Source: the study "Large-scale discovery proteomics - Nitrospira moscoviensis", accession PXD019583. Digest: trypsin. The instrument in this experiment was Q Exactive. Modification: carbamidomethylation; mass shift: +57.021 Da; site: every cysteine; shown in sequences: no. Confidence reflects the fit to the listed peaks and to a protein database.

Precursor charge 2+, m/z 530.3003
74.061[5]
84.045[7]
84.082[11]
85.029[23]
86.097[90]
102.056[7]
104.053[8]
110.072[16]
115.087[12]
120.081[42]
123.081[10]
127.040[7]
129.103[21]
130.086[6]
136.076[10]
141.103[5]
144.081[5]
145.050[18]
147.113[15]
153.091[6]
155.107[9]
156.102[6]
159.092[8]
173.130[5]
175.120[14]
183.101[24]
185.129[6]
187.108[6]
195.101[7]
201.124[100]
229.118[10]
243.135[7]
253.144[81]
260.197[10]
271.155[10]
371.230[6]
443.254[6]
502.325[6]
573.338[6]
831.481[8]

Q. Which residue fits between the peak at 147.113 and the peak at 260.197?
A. The peaks are 113.084 apart, matching leucine or isoleucine (L/I) with residue mass 113.084.

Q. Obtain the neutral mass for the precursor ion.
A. The neutral mass is 1058.586 Da, from (m/z − 1.00728) × 2.

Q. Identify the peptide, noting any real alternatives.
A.
1. DIETVLEIK, very high

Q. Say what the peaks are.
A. 147.11 [y1] | 260.20 [y2] | 502.33 [y4] | 831.48 [y7] | 229.12 [b2] | 129.10 [y1-H2O] | 130.09 [y1-NH3] | 371.23 [y3-H2O] | 201.12 [a2] | 74.06 [Imm-T] | 84.05 [Imm-E-H2O] | 84.08 [Imm-K-NH3] | 86.10 [Imm-L/I] | 102.06 [Imm-E]

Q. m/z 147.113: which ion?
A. The identity of the m/z 147.113 peak is y1: the last residue (K), charge 1+.

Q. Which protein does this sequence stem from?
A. Transcriptional regulator, MerR family (NITMOv2_4462, A0A0K2GIS1), residues 55 to 63.